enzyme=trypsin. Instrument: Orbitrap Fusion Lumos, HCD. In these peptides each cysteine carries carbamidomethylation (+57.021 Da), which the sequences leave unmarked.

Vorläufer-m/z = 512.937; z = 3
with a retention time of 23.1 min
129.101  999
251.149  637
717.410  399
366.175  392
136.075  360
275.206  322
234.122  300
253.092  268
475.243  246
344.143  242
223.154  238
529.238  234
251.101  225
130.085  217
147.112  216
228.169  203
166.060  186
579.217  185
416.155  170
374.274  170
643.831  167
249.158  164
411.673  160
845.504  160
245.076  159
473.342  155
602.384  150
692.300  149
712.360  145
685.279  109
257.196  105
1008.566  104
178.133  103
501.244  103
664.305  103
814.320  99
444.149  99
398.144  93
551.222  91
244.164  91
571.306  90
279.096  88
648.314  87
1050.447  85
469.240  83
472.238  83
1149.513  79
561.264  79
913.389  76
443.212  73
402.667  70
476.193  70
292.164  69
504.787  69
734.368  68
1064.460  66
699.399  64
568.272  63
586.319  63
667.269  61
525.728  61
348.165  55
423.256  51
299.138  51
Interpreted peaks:
  129.10 y1-18
  251.15 b2
  717.41 y6
  366.18 b3
  136.08 imm(Y)
  275.21 y2
  253.09 int(HD)
  475.24 y11^3
  344.14 int(DEV)
  223.15 a2
  529.24 b4
  251.10 int(DY-28)
  130.09 y1-17
  147.11 y1
  228.17 int(VK)
  579.22 int(HDYY)
  416.16 int(HDY)
  374.27 y3
  643.83 y10^2
  845.50 y7
  245.08 int(DE)
  473.34 y4
  602.38 y5
  692.30 b5
  712.36 y11^2
  257.20 y2-18
  1008.57 y8
  501.24 a4
  664.31 a5
  279.10 int(DY)
  472.24 int(KDEV)
  443.21 int(DEVV)
  292.16 int(YK)
  504.79 y8^2
  1064.46 b8
  699.40 y6-18
  586.32 y9^2
  348.17 b3-18
  423.26 y7^2
What it could be:
* LHDYYKDEVVKK (99%)
Mods: none
Elemental formula: C71H109N17O21
Calculated mass: 1535.7984 Da
Explained intensity: 76%
Backbone bonds with an ion: 11 of 11
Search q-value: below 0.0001
Order not fixed by the main ion series: none